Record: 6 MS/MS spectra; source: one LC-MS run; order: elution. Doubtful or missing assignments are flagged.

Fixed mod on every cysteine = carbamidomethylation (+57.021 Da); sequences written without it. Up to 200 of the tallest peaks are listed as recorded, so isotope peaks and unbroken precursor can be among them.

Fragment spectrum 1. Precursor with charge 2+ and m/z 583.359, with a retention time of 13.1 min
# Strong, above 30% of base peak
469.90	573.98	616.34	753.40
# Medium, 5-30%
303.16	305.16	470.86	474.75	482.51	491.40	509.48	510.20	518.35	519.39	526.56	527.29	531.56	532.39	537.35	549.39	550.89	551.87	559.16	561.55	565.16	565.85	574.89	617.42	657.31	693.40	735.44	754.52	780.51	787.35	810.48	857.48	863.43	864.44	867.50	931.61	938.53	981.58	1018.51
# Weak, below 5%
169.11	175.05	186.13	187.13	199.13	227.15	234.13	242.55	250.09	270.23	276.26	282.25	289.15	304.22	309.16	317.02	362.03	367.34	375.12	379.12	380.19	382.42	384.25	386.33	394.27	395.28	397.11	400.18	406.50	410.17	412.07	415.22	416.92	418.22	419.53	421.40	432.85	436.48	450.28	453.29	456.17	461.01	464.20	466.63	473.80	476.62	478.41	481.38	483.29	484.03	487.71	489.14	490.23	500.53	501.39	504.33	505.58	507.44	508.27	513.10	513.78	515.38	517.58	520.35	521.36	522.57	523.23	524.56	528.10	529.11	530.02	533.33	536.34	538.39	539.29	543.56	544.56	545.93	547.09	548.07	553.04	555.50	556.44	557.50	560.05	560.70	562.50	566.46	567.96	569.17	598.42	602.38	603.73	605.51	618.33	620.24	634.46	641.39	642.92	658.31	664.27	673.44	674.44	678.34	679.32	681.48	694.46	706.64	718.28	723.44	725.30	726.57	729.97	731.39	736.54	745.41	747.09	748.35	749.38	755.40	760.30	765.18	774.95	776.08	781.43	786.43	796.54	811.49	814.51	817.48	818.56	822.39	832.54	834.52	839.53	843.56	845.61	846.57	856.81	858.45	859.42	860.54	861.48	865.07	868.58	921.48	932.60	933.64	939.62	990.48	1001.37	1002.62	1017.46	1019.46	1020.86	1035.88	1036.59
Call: unidentified

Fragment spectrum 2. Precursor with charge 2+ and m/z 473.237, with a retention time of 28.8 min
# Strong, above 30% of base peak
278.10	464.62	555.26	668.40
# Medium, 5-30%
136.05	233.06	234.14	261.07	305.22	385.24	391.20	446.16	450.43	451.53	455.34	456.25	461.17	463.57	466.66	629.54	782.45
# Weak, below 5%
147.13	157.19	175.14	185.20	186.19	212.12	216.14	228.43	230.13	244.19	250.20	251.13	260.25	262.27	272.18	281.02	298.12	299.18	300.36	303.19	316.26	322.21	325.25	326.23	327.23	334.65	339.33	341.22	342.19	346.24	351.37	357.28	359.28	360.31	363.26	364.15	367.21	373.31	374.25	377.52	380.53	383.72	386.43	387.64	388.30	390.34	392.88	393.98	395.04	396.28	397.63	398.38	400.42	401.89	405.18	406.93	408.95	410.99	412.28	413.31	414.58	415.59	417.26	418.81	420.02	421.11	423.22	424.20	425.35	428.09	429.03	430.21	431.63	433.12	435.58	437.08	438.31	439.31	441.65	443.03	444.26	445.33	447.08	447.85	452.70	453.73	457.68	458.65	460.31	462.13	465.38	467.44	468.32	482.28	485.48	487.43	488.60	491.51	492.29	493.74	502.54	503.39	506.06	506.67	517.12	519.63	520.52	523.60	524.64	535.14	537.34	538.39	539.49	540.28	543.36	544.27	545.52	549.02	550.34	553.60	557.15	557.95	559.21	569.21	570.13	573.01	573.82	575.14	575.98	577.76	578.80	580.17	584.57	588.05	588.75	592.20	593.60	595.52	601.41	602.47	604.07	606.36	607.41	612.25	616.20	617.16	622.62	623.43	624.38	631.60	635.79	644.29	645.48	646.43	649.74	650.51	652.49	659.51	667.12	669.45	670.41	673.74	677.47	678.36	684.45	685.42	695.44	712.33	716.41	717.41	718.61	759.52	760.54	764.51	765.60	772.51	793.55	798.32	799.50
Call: YNISYASK, secure
Peak annotations:
| m/z | ion |
|---|---|
| 147.13 | y(1) |
| 234.14 | y(2) |
| 250.20 | a(2) |
| 261.07 | b(2)-NH3 |
| 278.10 | b(2) |
| 305.22 | y(3) |
| 391.20 | b(3) |
| 460.31 | b(4)-H2O |
| 461.17 | b(4)-NH3 |
| 462.13 | b(4)-NH3 isotope |
| 464.62 | prec-H2O++ |
| 468.32 | y(4) |
| 537.34 | y(5)-H2O |
| 538.39 | y(5)-H2O isotope |
| 555.26 | y(5) |
| 668.40 | y(6) |
| 669.45 | y(6) isotope |
| 782.45 | y(7) |

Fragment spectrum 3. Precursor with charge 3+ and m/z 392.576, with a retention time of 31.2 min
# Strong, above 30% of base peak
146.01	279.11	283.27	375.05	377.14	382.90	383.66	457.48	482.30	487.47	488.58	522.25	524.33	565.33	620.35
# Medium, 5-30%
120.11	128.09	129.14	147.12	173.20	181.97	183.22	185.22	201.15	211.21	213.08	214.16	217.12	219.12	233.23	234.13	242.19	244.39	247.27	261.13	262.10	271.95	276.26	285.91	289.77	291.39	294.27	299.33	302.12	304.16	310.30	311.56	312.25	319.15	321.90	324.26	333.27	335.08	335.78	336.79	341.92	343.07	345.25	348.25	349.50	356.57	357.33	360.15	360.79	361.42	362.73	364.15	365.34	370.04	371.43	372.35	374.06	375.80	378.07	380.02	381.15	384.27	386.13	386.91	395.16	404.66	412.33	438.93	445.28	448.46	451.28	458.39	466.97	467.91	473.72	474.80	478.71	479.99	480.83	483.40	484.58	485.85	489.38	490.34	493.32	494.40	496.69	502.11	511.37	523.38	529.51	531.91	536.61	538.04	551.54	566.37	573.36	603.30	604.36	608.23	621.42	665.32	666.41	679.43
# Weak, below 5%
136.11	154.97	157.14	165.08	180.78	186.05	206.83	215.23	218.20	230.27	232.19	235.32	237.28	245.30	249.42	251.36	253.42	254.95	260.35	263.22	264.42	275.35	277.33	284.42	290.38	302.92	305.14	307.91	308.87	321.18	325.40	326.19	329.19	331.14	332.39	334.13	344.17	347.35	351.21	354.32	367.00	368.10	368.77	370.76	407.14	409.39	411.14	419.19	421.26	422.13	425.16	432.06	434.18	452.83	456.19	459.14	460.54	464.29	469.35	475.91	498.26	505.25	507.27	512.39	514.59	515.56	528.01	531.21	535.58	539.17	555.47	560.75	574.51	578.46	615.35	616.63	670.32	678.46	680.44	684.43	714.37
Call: no confident match

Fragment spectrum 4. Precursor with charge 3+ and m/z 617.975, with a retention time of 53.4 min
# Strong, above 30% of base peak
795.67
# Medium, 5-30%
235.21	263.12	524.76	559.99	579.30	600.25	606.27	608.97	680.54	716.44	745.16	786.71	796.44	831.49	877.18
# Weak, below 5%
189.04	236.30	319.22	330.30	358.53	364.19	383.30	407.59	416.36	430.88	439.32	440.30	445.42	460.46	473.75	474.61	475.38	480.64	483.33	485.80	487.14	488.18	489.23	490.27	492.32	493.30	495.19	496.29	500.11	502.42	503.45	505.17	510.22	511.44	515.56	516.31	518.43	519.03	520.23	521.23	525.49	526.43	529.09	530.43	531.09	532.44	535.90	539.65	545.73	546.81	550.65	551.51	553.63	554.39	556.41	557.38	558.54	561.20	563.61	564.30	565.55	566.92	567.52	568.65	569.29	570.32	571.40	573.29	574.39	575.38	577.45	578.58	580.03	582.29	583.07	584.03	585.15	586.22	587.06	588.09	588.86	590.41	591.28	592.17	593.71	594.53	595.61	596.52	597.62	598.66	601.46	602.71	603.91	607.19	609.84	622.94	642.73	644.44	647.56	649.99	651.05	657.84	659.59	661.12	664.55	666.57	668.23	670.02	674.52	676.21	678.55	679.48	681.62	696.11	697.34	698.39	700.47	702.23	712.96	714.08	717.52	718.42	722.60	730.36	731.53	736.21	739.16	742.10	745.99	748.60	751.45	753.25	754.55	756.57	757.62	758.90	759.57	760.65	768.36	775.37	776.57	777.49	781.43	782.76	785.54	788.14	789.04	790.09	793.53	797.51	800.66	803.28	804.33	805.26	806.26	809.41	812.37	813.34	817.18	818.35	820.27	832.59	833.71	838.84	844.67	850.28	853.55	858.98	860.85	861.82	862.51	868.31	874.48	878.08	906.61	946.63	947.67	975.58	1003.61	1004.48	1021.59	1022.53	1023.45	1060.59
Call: no reliable match

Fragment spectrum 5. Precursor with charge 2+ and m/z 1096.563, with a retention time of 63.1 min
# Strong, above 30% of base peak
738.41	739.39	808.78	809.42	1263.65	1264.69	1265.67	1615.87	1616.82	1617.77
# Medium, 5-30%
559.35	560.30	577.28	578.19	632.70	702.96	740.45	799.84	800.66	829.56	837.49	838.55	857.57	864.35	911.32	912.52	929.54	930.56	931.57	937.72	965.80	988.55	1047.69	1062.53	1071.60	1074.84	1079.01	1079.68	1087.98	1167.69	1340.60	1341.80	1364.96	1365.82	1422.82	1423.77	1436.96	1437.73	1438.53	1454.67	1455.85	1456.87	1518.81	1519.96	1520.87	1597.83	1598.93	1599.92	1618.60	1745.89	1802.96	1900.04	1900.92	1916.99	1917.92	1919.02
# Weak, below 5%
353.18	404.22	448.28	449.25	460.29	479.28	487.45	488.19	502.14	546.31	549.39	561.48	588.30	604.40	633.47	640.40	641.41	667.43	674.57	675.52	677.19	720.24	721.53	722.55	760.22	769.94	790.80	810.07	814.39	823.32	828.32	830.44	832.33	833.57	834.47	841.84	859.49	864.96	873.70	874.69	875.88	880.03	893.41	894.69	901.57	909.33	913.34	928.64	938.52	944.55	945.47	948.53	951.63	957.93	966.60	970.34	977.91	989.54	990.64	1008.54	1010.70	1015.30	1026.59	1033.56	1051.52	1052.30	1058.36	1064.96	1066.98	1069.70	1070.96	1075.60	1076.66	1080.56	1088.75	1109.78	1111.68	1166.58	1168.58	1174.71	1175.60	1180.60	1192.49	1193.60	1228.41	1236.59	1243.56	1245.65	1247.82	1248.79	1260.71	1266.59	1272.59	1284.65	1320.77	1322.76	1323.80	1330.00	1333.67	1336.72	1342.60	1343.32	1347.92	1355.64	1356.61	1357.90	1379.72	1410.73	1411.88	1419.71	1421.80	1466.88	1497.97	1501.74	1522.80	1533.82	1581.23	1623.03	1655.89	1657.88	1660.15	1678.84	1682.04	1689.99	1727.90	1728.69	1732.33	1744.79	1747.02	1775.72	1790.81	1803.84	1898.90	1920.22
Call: VYGKEPPGTPPMTVPHLDTR, secure
Peak annotations:
| m/z | ion |
|---|---|
| 448.28 | b(4) |
| 549.39 | a(5) |
| 559.35 | b(5)-H2O |
| 577.28 | b(5) |
| 632.70 | y(11)++ |
| 641.41 | y(5) |
| 738.41 | y(6) |
| 808.78 | y(15)++ |
| 837.49 | y(7) |
| 912.52 | b(9)-NH3 |
| 913.34 | b(9)-NH3 isotope |
| 929.54 | b(9) |
| 938.52 | y(8) |
| 965.80 | y(18)++ |
| 1026.59 | b(10) |
| 1069.70 | y(9) |
| 1166.58 | y(10) |
| 1245.65 | y(11)-H2O |
| 1263.65 | y(11) |
| 1355.64 | b(13) |
| 1421.80 | y(13) |
| 1437.73 | b(14)-NH3 |
| 1438.53 | b(14)-NH3 isotope |
| 1454.67 | b(14) |
| 1455.85 | b(14) isotope |
| 1501.74 | y(14)-NH3 |
| 1518.81 | y(14) |
| 1597.83 | y(15)-H2O |
| 1615.87 | y(15) |
| 1744.79 | y(16) |
| 1916.99 | b(18) |

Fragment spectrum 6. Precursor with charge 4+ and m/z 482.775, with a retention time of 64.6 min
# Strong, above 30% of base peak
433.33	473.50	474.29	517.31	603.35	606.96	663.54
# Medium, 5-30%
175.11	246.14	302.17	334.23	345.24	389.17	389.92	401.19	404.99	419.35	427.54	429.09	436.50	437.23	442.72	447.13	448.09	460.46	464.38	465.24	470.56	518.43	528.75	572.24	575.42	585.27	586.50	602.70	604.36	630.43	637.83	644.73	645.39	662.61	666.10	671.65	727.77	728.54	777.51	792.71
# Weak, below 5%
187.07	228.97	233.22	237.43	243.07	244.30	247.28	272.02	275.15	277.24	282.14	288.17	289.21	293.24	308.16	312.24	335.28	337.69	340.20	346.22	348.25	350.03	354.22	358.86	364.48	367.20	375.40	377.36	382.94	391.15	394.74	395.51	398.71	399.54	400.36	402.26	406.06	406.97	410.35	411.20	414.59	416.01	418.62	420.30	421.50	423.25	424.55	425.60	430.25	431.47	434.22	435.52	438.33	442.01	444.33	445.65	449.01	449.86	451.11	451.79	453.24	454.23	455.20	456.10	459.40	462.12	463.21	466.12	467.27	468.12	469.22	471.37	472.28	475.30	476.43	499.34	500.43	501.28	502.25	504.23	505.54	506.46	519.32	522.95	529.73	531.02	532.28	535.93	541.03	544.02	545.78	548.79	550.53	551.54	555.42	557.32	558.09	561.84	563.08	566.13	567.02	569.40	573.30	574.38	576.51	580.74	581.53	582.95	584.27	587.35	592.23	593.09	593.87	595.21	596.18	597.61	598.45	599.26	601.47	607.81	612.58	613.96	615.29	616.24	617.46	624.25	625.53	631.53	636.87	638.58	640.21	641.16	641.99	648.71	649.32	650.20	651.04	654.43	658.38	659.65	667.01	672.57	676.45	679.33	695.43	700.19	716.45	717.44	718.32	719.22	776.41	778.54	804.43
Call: no reliable match

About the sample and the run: The sample under study is from Staphylococcus aureus subsp. aureus str. Newman. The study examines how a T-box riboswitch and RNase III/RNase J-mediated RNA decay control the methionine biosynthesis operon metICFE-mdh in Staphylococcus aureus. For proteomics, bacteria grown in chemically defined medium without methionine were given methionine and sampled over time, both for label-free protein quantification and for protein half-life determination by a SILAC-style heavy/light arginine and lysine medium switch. The peptides come from proteins digested with trypsin. Fragmentation used: CID. MS2 resolution: low (0.5 m/z tolerance).